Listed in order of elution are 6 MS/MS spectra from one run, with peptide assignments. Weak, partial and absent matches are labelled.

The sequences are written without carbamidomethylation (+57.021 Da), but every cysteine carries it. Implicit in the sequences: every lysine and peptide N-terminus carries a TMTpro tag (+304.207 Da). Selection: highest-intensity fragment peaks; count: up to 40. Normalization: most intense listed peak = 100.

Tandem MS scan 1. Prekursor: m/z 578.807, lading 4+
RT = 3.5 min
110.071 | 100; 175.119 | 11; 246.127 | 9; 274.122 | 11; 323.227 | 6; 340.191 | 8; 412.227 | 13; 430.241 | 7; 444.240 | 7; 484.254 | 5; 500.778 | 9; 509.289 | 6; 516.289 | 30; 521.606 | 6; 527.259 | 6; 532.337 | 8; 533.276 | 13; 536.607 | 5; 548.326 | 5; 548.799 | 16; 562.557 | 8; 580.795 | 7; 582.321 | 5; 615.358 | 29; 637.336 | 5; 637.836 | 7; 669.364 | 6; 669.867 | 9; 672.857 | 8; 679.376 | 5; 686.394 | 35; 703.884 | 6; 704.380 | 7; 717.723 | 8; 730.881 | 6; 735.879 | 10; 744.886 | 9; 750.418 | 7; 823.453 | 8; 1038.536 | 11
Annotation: y1 at 175.12, y5 at 516.29, y6 at 615.36, y7 at 686.39, y8 at 823.45, y8++ at 412.23, y10++ at 484.25, y11 at 1038.54, b2 at 532.34, b3 at 679.38, b4 at 750.42, b5++ at 444.24, b6++ at 500.78, b7++ at 580.80, b8++ at 637.34, b9++ at 672.86, b11++ at 744.89, y7-NH3 at 669.36, b11-H2O++ at 735.88, precursor-CH4SO++++ at 562.56, int LC-CO at 246.13, int LC at 274.12, H immonium at 110.07, b8++ isotope at 637.84
Candidate: INM[Oxidation]AHLCIAGSHAVNGVAR via the M+1 peak
Reliability: high
Modifications: oxidation on M3
Bonds covered: 13 of 18

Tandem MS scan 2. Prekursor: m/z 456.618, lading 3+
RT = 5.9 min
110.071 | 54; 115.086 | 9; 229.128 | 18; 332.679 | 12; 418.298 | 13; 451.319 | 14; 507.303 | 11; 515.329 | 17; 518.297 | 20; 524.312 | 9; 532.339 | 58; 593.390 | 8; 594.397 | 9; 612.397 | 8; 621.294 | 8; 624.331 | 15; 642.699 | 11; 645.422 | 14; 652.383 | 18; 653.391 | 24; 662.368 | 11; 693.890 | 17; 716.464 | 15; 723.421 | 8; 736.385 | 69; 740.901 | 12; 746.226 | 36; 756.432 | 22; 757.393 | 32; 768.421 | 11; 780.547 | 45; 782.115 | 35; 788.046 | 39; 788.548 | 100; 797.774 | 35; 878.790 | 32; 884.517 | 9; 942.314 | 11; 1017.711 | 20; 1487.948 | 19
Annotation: y4 at 515.33, y5 at 652.38, y6 at 723.42, b1 at 418.30, b2 at 532.34, b3 at 645.42, b4 at 716.46, H immonium at 110.07
Candidate: LNLAHNILR
Reliability: high
Modifications: only the fixed ones
Bonds covered: 5 of 8

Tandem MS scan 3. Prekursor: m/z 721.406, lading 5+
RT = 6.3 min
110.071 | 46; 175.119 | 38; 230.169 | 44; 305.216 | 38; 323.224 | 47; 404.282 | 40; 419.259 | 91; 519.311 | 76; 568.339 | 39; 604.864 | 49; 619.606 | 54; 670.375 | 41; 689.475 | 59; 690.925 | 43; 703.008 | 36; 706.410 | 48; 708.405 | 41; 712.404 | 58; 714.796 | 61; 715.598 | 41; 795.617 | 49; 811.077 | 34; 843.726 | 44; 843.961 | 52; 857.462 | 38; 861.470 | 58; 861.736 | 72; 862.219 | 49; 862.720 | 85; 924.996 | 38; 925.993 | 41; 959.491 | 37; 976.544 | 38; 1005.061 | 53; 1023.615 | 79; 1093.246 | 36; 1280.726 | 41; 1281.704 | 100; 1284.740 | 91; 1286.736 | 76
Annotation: b12++ at 925.99, tag ion at 305.22
Candidate: EKVEN[Deamidated]GSETGPLPPELQPLLEGEVK
Reliability: low
Other candidates: EKVENGSETGPLPPELQPLLEGEVK via the M+1 peak [very low]; ASSESLRLILVVFLGGCTFSEISALRFLGR [very low]

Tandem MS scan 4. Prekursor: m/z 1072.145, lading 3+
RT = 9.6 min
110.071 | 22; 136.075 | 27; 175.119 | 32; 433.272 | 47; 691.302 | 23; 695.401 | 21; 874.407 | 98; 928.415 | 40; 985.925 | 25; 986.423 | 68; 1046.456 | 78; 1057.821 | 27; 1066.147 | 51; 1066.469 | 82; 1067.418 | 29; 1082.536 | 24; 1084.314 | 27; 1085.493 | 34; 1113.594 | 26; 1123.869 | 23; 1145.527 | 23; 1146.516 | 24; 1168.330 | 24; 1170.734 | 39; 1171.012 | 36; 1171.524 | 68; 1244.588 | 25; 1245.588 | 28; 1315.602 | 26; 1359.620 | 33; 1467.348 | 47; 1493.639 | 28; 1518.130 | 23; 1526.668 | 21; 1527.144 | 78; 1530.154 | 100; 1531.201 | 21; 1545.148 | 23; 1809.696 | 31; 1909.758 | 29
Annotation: y1 at 175.12, y7 at 874.41, y9 at 1046.46, y10 at 1145.53, y11 at 1244.59, y12 at 1359.62, b1 at 433.27, b3 at 695.40, b6 at 1082.54, b7 at 1245.59, precursor-H2O+++ at 1066.15, precursor-NH3+++ at 1066.47, Y immonium at 136.08
Candidate: QVYEEEYGSSLEDDVVGDTSGYYQR with a sodium ion in place of a proton (+21.982 Da); the site is not settled
Reliability: low

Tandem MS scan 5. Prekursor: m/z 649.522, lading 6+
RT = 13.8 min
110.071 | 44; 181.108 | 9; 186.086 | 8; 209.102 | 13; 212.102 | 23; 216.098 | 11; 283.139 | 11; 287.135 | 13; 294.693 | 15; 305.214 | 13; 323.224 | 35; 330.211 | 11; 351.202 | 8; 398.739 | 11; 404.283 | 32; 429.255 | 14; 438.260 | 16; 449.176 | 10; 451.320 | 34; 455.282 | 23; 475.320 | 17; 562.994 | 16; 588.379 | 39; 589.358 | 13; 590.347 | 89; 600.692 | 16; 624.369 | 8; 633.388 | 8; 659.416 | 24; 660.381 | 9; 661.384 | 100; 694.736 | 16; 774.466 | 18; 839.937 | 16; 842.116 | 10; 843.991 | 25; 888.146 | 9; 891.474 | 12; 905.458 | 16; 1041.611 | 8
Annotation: b1 at 404.28, b2 at 475.32, b3 at 590.35, b4 at 661.38, b5 at 774.47, b14-H2O++ at 839.94, a4 at 633.39, int PNA at 283.14, int TNA at 287.14, H immonium at 110.07, tag ion at 305.21
Candidate: VADALTNAVAHVDDM[Oxidation]PNALSALSDLHAHKLR via the M+2 peak
Reliability: low

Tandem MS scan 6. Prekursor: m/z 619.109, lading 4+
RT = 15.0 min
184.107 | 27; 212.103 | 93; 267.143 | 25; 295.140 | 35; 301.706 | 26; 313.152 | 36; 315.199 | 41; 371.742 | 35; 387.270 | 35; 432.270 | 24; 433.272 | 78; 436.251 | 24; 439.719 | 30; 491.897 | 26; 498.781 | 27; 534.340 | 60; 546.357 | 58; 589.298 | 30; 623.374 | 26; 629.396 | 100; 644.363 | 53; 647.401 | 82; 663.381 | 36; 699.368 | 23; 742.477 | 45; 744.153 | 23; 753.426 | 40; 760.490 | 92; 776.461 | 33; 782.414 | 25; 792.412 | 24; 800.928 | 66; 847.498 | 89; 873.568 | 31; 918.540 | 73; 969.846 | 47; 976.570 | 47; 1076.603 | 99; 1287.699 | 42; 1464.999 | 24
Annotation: y3 at 387.27, y4 at 534.34, y5 at 663.38, y6 at 776.46, y7 at 847.50, y8 at 918.54, y10 at 1076.60, y12 at 1287.70, y12++ at 644.36, b1 at 433.27, b2 at 546.36, b3 at 647.40, b4 at 760.49, b5 at 873.57, b3-H2O at 629.40, b4-H2O at 742.48, int PN-CO at 184.11, int PN at 212.10, int TPN-H2O at 295.14, int TPN at 313.15
Candidate: QLTLLGGPTPNTGAALEFVLR via the M+1 peak
Reliability: high
Modifications: only the fixed ones
Bonds covered: 13 of 20

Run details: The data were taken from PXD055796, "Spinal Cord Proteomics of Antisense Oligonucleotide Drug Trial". The sample comes from Homo sapiens. The sample: run type: fraction series; material: spinal cord tissue; extract: high-pH reversed-phase peptide fraction; fraction: 24. Proteins were digested with trypsin. Spectra were acquired by HCD fragmentation; the instrument was Orbitrap Astral.